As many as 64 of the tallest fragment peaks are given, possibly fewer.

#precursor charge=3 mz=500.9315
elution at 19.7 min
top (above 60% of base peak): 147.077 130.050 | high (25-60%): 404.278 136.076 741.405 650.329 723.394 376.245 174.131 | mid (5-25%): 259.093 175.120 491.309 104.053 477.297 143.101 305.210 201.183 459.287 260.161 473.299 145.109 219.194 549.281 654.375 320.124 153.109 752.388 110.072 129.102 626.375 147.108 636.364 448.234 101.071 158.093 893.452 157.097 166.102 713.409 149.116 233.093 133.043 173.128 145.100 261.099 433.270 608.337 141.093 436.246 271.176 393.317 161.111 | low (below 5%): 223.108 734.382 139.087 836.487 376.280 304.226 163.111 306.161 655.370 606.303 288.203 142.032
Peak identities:
ion	m/z
y1	175.120
y2	288.203
y3	448.234
y4	549.281
y5	650.329
y8	893.452
b1	376.245
b2	477.297
b3	608.337
b5	752.388
y1-17	158.093
y2-17	271.176
b2-18	459.287
b5-18	734.382
Imm-M	104.053
Imm-C(cam)	133.043
whole tag	305.210
Matches:
1. [iTRAQ8plex]-ATMSGVTTC[Carbamidomethyl]LR	0.99
Modifications: an iTRAQ 8-plex tag on the N-terminus and carbamidomethylation on C9 | Chemical formula: C54[13C]7H109N18[15N]O20S2 | Mass error: -1.1 ppm | Matched intensity: 24% | Bonds covered: 9 of 10 | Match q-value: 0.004 | Termini: one end was not made by the enzyme

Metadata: Digested with trypsin. Spectra from Q Exactive.